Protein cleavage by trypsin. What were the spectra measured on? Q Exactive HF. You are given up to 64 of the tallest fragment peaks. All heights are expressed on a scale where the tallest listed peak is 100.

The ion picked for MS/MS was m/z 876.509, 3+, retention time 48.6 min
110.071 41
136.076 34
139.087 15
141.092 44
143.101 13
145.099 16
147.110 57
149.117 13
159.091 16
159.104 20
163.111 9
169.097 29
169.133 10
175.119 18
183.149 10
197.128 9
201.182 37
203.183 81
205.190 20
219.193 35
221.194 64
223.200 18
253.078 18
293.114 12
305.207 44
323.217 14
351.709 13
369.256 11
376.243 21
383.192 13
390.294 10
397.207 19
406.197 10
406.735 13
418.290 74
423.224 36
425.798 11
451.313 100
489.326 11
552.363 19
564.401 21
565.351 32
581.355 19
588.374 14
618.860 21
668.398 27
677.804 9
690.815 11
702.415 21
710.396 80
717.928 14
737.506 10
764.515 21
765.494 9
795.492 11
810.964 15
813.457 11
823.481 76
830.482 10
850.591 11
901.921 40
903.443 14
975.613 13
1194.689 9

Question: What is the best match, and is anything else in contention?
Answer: [iTRAQ8plex]-K[iTRAQ8plex]IPC[Carbamidomethyl]EVVEGLENVTK[iTRAQ8plex] (0.99)

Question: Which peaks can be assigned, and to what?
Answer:
m/z 451.313: y1
m/z 552.363: y2
m/z 737.506: b1
m/z 369.256: b1++
m/z 850.591: b2
m/z 425.798: b2++
m/z 618.860: b5++
m/z 668.398: b6++
m/z 717.928: b7++
m/z 810.964: b9++